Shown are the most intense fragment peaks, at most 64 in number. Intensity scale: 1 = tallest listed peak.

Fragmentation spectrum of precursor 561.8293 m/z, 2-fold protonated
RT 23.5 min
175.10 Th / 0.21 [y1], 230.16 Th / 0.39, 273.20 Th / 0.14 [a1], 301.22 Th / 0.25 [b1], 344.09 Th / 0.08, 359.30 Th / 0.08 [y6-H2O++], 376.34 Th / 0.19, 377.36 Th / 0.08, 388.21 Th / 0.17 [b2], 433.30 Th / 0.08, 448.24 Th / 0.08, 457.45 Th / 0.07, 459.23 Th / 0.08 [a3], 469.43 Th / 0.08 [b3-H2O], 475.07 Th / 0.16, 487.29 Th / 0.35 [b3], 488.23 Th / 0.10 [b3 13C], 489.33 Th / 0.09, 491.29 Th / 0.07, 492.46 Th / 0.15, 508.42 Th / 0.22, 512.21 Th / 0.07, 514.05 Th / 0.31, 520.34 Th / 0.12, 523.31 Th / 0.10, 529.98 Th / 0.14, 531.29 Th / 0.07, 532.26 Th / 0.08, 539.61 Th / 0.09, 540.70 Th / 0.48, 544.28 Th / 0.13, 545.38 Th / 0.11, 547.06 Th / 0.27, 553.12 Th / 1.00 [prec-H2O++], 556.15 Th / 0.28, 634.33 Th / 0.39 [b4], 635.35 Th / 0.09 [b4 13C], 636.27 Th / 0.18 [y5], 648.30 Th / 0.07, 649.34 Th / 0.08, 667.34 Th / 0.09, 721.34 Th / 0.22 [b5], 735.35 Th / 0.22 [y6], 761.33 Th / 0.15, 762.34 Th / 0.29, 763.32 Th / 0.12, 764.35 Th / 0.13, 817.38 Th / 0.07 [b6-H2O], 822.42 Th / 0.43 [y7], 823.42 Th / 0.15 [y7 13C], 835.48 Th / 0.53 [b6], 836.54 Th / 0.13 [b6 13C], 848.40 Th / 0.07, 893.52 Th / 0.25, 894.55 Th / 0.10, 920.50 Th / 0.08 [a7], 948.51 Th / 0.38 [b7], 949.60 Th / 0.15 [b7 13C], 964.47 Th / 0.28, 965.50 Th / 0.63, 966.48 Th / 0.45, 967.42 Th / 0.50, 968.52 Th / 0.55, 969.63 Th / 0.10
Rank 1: (tmt)-ASVFSNLR
Confidence in the match: firm, 99%
Modified residues: a TMT 6/10/11-plex tag on the N-terminus
Calculated monoisotopic mass: 1121.6396 Da
Precursor error: +4.0 ppm
Share of listed intensity explained: 41%
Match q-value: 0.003
Protein: Formin-2 (FMN2, Q9NZ56)
Protein's organism: Homo sapiens
Precursor neutral mass: 1121.644 Da

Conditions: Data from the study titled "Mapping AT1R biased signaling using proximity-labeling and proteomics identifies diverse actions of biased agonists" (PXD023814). Organism(s): Homo sapiens. Recorded for this sample: material: cells (streptavidin-enriched proximity-labeled proteins); genotype: doxycycline-inducible AT1R-APEX overexpression; extract: biotin-streptavidin enrichment; method: TMT multiplexed labeling, Orbitrap. The digest was prepared with trypsin. How were the ions fragmented? By CID. Fragment masses are of low resolution, good to about 0.5 m/z.